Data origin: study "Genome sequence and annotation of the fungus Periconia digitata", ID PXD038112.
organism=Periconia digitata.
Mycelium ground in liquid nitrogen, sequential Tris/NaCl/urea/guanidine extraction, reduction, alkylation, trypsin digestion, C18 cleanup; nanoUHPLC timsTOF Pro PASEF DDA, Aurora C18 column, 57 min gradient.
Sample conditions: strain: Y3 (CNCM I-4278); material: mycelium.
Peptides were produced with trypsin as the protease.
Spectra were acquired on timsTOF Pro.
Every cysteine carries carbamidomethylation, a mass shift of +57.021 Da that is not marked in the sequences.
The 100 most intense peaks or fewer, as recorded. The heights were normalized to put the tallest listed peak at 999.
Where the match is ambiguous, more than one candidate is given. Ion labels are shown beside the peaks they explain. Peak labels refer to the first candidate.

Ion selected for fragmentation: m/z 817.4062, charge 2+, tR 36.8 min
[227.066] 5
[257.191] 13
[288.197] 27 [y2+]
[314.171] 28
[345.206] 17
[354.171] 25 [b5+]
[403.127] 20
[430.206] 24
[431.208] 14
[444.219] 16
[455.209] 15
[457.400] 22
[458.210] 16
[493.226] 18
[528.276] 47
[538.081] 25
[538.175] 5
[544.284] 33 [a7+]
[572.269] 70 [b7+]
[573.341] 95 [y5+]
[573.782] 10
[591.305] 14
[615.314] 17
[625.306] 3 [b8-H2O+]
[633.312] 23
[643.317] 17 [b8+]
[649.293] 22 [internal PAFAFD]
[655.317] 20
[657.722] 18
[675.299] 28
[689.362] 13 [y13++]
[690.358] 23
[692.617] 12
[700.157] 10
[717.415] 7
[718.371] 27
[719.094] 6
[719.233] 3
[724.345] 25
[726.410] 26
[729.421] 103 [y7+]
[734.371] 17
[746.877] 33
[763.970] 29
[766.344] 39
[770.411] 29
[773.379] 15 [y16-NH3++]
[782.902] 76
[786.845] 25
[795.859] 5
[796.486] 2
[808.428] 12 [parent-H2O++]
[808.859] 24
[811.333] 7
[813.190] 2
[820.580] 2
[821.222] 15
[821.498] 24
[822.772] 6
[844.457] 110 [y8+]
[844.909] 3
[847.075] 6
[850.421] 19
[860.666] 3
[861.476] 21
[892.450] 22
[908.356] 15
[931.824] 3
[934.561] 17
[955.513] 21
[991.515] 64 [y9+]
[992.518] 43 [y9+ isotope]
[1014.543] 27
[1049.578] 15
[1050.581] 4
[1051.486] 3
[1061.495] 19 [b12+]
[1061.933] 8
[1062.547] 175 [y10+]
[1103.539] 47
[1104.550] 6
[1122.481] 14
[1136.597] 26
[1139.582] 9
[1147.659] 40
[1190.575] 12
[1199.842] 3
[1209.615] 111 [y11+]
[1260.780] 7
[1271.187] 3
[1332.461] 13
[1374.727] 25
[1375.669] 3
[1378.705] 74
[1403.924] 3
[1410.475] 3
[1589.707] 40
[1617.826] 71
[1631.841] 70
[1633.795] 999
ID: AAGGPAFAFDGVEGVLR, probability 99%
PTMs: none | Molecular formula: C74H112N20O22 | Monoisotopic mass: 1632.8260 Da | Matched intensity: 27% | Bonds covered: 9 of 16 | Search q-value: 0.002 | Organism: Periconia digitata | Order taken from the database: A1-G4, G11-V12, E13-V15, L16-R17